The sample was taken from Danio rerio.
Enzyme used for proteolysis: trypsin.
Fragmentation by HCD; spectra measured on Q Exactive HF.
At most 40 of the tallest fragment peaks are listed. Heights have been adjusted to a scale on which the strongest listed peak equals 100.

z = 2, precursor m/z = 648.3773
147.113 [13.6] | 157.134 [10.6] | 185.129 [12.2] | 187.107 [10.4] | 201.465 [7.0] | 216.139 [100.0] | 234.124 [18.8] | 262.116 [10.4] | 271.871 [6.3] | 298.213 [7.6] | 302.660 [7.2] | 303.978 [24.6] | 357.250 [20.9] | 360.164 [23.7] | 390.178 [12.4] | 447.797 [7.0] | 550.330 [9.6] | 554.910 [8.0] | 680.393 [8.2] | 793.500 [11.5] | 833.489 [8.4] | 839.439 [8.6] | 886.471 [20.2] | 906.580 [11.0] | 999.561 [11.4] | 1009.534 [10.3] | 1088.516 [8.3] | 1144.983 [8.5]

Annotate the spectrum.
147.113 y1 +K; 357.250 y3 +PI; 793.500 y7; 906.580 y8 +L; 262.116 b2 +NF; 390.178 b3 +Q; 234.124 a2

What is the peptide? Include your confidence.
NFQLLSHVPIK (0.99)